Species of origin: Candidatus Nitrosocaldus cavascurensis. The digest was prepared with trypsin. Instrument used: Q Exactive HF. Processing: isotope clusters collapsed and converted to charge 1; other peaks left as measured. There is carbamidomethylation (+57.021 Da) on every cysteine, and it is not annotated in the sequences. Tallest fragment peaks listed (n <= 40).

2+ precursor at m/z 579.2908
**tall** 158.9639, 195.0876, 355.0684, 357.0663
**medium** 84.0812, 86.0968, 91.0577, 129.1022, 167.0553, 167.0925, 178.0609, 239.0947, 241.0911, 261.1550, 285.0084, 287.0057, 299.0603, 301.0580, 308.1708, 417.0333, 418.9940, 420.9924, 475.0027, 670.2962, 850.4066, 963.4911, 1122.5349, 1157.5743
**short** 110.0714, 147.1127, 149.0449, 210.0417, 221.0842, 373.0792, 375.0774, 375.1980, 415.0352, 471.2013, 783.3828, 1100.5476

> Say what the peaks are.
84.0812 -> immonium K-NH3 | 86.0968 -> immonium L/I | 110.0714 -> immonium H | 129.1022 -> y1-H2O+ | 147.1127 -> y1+ | 167.0925 -> a2+ | 195.0876 -> b2+ | 261.1550 -> y2+ | 308.1708 -> b3+ | 375.1980 -> y3+ | 471.2013 -> b4+ | 670.2962 -> b6+ | 783.3828 -> b7+ | 850.4066 -> y7+ | 963.4911 -> y8+ | 1100.5476 -> y9+ | 1157.5743 -> precursor+

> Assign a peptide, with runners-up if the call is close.
GHLM(diox)QALNNK (prob. 0.90)

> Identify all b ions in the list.
b2, b3, b4, b6 and b7.